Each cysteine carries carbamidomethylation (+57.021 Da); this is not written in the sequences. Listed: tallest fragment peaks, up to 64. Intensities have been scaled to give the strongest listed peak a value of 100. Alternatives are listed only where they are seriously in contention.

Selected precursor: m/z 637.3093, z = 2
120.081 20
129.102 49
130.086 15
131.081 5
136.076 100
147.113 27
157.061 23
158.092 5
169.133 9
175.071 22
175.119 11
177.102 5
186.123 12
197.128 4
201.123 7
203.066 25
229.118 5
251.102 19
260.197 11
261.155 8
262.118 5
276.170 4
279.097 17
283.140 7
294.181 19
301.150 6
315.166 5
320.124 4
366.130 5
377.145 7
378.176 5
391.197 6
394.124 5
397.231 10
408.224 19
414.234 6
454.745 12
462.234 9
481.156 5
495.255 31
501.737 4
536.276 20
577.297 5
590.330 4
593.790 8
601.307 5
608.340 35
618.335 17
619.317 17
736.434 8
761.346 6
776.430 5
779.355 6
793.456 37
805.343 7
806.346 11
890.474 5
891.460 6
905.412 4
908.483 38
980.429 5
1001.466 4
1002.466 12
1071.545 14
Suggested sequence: SDYDGKLSNFK
How sure: secure
Runners-up: none
Modified residues: none | Precursor mass error: +4.2 ppm | Intensity explained: 77% | Bonds covered: 10 of 10 | Protein: Protein disulfide-isomerase (P4HB, P07237) | Observed mass: 1272.604 Da | Stretches of unproven order: none
Identified fragments: 136.076: imm(Y) | 129.102: y1-H2O | 908.483: y8 | 793.456: y7 | 608.340: y5 | 495.255: y4 | 147.113: y1 | 203.066: b2 | 175.071: a2 | 120.081: imm(F) | 536.276: y9^2+ | 294.181: y2 | 251.102: internal-DY-CO | 408.224: y3 | 279.097: internal-DY | 130.086: y1-NH3 | 1071.545: y9 | 454.745: y8^2+ | 186.123: internal-GK | 397.231: y7^2+ | 462.234: internal-LSNF | 736.434: y6 | 593.790: y10^2+ | 201.123: internal-LS | 414.234: internal-DGKL | 761.346: b7-H2O | 891.460: y8-NH3 | 779.355: b7 | 391.197: y3-NH3 | 301.150: internal-DGK | 776.430: y7-NH3 | 262.118: internal-NF | 366.130: b3 | 890.474: y8-H2O | 481.156: b4 | 394.124: internal-DYD | 315.166: internal-LSN | 980.429: b9 | 276.170: y2-H2O | 590.330: y5-H2O

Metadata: Sample: Homo sapiens. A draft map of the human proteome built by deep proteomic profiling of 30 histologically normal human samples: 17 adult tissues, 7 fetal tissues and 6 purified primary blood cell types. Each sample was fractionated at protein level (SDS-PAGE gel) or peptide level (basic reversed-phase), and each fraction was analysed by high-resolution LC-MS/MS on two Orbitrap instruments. The sample: clinical group: histologically normal; time: fetal; material: liver; extract: basic reversed-phase peptide fractionation; method: basic reversed-phase fractionation, LTQ Orbitrap Elite; fraction: 33. The data were collected using HCD fragmentation.